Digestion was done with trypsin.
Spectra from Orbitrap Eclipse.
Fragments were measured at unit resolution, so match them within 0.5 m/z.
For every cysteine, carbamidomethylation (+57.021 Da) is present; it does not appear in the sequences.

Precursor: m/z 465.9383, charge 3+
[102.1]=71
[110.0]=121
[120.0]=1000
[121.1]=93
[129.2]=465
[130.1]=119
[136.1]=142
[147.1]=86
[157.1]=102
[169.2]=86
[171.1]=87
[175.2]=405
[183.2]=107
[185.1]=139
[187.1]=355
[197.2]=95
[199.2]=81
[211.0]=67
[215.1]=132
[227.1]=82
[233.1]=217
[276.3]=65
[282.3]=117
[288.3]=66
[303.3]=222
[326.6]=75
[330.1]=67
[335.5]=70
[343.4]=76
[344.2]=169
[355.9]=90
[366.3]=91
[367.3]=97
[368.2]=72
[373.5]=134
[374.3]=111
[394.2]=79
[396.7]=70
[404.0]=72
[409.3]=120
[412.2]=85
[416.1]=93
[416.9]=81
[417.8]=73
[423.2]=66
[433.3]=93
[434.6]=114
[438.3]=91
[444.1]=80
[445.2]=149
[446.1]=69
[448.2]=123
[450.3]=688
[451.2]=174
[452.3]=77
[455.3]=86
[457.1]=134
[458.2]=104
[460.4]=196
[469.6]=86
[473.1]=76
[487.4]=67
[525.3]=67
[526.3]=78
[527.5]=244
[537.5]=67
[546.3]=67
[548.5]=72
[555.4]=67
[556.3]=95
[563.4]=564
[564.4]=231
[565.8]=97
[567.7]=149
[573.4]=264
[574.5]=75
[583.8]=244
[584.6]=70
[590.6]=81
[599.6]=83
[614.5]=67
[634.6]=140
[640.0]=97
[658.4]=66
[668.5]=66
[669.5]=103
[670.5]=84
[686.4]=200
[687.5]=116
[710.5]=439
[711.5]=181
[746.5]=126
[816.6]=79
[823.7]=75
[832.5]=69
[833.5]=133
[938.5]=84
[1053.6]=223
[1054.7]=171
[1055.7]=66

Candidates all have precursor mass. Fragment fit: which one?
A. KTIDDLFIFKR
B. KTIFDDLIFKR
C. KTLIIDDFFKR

Candidate A: KTIDDLFIFKR. Matching the b and y ions to the spectrum gives 21 for A, 13 for B and 8 for C.

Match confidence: 99%
Explained peaks:
- y1, 175.2
- y2, 303.3
- y3, 450.3
- y4, 563.4
- y4²⁺, 282.3
- y5, 710.5
- y5²⁺, 355.9
- y6, 823.7
- y7, 938.5
- y8, 1053.6
- y8²⁺, 527.5
- y10²⁺, 634.6
- b3, 343.4
- b5, 573.4
- b6, 686.4
- b7, 833.5
- y1-H2O, 157.1
- b5-H2O, 555.4
- b6-H2O, 668.5
- immonium F, 120.0
- y3 isotope, 451.2
- y4 isotope, 564.4
- b5 isotope, 574.5
- b6 isotope, 687.5
- y5 isotope, 711.5
- y8 isotope, 1054.7